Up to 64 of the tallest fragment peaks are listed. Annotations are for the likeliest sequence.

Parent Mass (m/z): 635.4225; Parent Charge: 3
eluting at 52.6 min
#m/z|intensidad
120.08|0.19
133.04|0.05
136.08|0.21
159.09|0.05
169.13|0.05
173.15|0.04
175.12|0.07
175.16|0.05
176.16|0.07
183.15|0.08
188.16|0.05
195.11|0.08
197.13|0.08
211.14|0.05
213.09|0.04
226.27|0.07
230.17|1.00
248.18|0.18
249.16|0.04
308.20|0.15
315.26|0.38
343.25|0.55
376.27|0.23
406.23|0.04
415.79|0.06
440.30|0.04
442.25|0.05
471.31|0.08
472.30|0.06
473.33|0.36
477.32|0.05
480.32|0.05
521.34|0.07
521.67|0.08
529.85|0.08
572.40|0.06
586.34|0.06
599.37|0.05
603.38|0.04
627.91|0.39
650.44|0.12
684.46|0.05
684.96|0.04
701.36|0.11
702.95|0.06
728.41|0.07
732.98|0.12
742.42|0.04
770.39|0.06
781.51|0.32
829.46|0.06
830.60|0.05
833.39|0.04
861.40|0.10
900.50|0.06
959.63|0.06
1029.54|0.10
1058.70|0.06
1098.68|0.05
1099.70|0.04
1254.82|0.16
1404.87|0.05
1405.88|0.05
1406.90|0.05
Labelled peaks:
int(PV-CO) 169.13
int(PL-CO) 183.15
int(PP) 195.11
int(PV) 197.13
int(PL) 211.14
whole tag 230.17
int(PPL) 308.20
a1 315.26
b1 343.25
y1 376.27
y3(2+) 415.79
b2 440.30
y4-H2O(2+) 471.31
y2 473.33
y4(2+) 480.32
y5-NH3(2+) 521.34
y5(2+) 529.85
y7(2+) 627.91
b4 650.44
y8(2+) 684.46
y9(2+) 732.98
y10(2+) 781.51
y3 830.60
y4 959.63
y5 1058.70
y7 1254.82
Peptide: [+229.1629]-LPPLPVVEK[+229.1629]PK[+229.1629] [0.99]
Modified residues: a TMT 6/10/11-plex tag on the N-terminus, a TMT 6/10/11-plex tag on K9 and a TMT 6/10/11-plex tag on K11
Elemental formula: C83[13C]12H161N16[15N]3O20
Calculated mass: 1903.2479 Da
Matched intensity: 65%
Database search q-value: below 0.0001
Source protein: Double-stranded RNA-binding protein Staufen homolog 2 (STAU2, Q9NUL3)
Species: Homo sapiens
Observed mass: 1903.246 Da

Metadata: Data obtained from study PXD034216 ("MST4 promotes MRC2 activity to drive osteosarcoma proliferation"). Sample origin: Homo sapiens. Sample conditions: strain: SaOS-2; material: osteosarcoma cells; tmt mix: MST4 overexpression and empty vector control, three replicates each. Digestion enzyme: trypsin. MS2 spectra: HCD, acquired on Orbitrap Fusion.